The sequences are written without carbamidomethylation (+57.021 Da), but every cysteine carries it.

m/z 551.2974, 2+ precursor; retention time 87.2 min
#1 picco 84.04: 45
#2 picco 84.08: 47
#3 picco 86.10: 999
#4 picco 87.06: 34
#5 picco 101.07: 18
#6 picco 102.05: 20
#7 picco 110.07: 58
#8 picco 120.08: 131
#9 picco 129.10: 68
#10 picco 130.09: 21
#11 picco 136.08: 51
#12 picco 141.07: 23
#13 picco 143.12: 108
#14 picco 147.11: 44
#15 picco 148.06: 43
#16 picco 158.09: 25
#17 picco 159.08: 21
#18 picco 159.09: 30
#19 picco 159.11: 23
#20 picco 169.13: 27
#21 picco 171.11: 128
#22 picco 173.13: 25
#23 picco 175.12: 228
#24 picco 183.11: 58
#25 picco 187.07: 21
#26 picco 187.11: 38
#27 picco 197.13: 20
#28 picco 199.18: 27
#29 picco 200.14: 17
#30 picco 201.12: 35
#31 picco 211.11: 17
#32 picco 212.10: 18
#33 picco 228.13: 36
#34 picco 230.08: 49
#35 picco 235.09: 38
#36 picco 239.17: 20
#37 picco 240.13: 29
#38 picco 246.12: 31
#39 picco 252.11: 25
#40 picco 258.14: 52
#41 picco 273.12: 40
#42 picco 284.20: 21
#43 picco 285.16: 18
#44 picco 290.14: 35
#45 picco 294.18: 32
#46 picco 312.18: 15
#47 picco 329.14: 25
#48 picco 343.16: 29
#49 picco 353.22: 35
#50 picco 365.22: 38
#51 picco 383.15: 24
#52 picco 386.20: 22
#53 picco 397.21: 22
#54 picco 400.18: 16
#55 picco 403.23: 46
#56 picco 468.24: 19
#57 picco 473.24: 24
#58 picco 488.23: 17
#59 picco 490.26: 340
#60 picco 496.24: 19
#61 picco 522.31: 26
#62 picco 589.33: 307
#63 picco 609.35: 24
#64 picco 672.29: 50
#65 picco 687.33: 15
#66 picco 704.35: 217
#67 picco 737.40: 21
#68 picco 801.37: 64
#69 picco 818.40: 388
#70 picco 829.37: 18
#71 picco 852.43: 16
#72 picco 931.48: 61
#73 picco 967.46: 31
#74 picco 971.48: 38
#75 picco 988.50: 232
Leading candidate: LGLNDVSLDR
Probability correct: 99%
Calculated mass: 1100.5826 Da
Backbone bonds with an ion: 9 of 9
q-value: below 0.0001
Observed mass: 1100.580 Da
Residues the ladder does not order: none
Fragment assignments: 86.10 imm. L/I | 87.06 imm. N | 143.12 a2 | 158.09 y1-NH3 | 159.11 int VS-CO | 171.11 b2 | 173.13 int SL-CO | 175.12 y1 | 183.11 int SL-H2O | 187.11 int VS | 200.14 int LN-CO | 201.12 int SL | 228.13 int LN | 230.08 int ND | 273.12 y2-NH3 | 284.20 b3 | 285.16 int GLN | 290.14 y2 | 329.14 int NDV | 343.16 int LND | 386.20 y3-NH3 | 400.18 int GLND | 403.23 y3 | 473.24 y4-NH3 | 490.26 y4 | 496.24 b5-NH3 | 589.33 y5 | 687.33 y6-NH3 | 704.35 y6 | 801.37 y7-NH3 | 818.40 y7 | 931.48 y8 | 971.48 y9-NH3 | 988.50 y9

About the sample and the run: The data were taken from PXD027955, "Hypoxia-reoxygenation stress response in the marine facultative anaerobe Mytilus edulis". The origin of the sample is Mytilus edulis. The digesting enzyme was trypsin. The measurements were made on Q Exactive.